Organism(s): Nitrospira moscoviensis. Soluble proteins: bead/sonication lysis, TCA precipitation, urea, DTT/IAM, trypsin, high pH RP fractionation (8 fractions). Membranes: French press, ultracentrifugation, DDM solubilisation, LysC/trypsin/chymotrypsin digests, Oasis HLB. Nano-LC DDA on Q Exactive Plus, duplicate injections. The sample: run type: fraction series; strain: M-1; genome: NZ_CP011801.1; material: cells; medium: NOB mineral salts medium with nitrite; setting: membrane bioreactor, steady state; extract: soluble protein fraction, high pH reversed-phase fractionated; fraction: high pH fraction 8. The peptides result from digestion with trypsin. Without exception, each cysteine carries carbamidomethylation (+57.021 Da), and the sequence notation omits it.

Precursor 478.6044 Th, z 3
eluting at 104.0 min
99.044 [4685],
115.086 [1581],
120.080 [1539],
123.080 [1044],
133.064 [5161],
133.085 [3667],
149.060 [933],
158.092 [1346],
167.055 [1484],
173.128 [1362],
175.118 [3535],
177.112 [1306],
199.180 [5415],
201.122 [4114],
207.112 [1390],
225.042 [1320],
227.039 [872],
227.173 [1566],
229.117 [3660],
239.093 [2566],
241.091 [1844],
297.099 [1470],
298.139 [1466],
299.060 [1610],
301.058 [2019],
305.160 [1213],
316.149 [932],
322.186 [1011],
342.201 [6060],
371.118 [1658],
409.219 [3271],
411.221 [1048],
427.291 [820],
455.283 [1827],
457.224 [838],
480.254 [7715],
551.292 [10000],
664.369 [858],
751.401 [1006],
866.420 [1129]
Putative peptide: LIDLLDSLAASFR - 99%
PTMs: none | Formula: C65H108N16O20 | Calculated monoisotopic mass: 1432.7926 Da | Share of listed intensity explained: 63% | From protein: UDP-N-acetylglucosamine 2-epimerase (NITMOv2_3487, A0A0K2GG94) | Residues: 220-232 | Neutral mass: 1432.791 Da
Peak annotations: 175.118 y(1) +R | 322.186 y(2) +F | 409.219 y(3) +S | 480.254 y(4) +A | 551.292 y(5) +A | 664.369 y(6) +L | 751.401 y(7) +S | 866.420 y(8) +D | 227.173 b(2) +LI | 342.201 b(3) +D | 455.283 b(4) +L | 158.092 y(1)-NH3 | 305.160 y(2)-NH3 | 199.180 a(2) | 427.291 a(4) | 173.128 int(SL-CO) | 201.122 int(SL) | 229.117 int(ID) | 298.139 int(LDS-H2O) | 316.149 int(LDS) | 457.224 int(DLLD) | 120.080 imm. F